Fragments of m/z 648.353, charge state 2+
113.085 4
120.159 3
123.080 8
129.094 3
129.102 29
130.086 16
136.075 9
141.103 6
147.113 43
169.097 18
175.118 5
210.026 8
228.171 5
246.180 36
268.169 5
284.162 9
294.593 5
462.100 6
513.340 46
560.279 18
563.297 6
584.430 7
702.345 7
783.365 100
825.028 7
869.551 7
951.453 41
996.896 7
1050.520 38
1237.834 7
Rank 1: (pyro)-QALRDTDPAVVK (confidence 90%)
Modified residues: cyclisation to pyroglutamate on the N-terminus
Chemical formula: C56H94N16O19
Calculated monoisotopic mass: 1294.6881 Da
Intensity explained: 74%
Backbone bonds with an ion: 4 of 11
Neutral mass: 1294.691 Da
Order taken from the database: Q1-D7, P8-A9
What each peak is:
129.102 → y1-H2O+
130.086 → y1-NH3+
141.103 → int. PA-CO
147.113 → y1+
169.097 → int. PA
228.171 → y2-H2O+
246.180 → y2+
513.340 → y5+
783.365 → b7+
951.453 → b9+
1050.520 → b10+

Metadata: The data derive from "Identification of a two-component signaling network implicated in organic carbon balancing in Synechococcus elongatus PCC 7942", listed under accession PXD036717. Sample origin: Synechococcus elongatus PCC 7942 = FACHB-805. Conditions of this sample: strain: PCC 7942; material: cells; genotype: sucrose export strain (CscB-SPS); extract: streptavidin-enriched biotinylated proteins; comparison: RpaA-APEX2 bait versus parent strain without fusion. Cleaved with trypsin. The instrument in this experiment was Q Exactive. Where isotope peaks gave a fragment's charge, it was converted to its singly charged m/z.